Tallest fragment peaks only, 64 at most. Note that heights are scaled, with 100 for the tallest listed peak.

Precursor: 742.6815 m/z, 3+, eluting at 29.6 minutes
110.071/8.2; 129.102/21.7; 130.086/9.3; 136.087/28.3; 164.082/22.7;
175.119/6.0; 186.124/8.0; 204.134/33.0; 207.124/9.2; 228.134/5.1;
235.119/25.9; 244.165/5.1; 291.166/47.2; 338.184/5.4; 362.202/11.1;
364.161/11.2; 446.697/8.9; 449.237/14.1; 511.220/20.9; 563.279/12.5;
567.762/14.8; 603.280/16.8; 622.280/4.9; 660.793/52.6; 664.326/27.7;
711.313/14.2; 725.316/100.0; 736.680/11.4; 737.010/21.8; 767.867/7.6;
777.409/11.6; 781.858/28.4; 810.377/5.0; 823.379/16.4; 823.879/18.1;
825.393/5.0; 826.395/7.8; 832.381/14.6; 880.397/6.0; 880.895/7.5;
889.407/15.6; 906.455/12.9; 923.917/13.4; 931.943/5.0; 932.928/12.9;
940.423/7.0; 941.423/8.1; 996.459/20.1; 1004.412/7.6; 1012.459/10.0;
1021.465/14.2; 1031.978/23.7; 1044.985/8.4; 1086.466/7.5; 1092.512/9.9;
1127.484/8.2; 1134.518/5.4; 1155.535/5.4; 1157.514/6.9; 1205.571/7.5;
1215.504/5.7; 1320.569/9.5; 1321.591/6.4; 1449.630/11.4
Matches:
- [Delta:H(2)C(2)]-HAEQERDELADEITNSASGK (80%)
- something else (20%)
Measured neutral mass: 2225.023 Da
Assigned peaks:
imm(H): 110.071
y1-18: 129.102
y1-17: 130.086
a1: 136.087
b1: 164.082
y2-18: 186.124
y2: 204.134
a2: 207.124
b2: 235.119
y3: 291.166
y4: 362.202
b3: 364.161
b7^2: 446.697
y5: 449.237
b8^2: 511.220
y6: 563.279
b9^2: 567.762
b10^2: 603.280
b11^2: 660.793
y7: 664.326
b12^2: 725.316
p-18^3: 736.680
p-17^3: 737.010
y8: 777.409
b13^2: 781.858
b14-18^2: 823.379
b14-18^2 M+1: 823.879
b14^2: 832.381
b15-18^2: 880.397
b15-17^2: 880.895
b15^2: 889.407
y9: 906.455
b16-18^2: 923.917
y17^2: 931.943
y18^2: 996.459
b8-17: 1004.412
y19^2: 1031.978
y11: 1092.512
b9: 1134.518
b11: 1320.569
b12: 1449.630

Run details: Proteins were proteolysed with trypsin. Precursors were fragmented using HCD; instrument: Orbitrap Fusion Lumos.